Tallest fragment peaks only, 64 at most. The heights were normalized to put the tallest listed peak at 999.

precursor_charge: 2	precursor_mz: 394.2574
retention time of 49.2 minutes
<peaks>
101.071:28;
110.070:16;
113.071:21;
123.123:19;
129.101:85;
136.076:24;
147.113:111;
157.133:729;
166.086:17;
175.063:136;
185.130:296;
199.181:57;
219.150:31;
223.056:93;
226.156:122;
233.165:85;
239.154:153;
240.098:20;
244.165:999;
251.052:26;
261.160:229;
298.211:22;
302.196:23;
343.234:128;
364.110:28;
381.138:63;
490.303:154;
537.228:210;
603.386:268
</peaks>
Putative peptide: ALLFVPK
How sure: probable
Other contenders: AIIFVPK (outside chance)
The sequence fits with Ile and with Leu.
Modifications: none; Molecular formula: C40H66N8O8; Error: -0.1 ppm; Neutral mass: 786.500 Da
Annotated peaks for the leading candidate: y1-H2O = 129.101; y1 = 147.113; a2 = 157.133; b2 = 185.130; y2-H2O = 226.156; internal-LF-CO = 233.165; y2 = 244.165; internal-LF = 261.160; b3 = 298.211; y5++ = 302.196; y3 = 343.234; y4 = 490.303; y5 = 603.386

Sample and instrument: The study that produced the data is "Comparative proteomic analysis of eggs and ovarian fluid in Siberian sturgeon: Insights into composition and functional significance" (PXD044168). Sample origin: Acipenser baerii. Egg proteins extracted in urea/CHAPS lysis buffer; FASP digestion with TCEP/MMTS and trypsin; Evosep One 88 min gradient on C18 AQ column; Orbitrap Exploris 480 data-dependent acquisition, top 40, HCD NCE 30%. The digestion used trypsin. What were the spectra measured on? Orbitrap Exploris 480.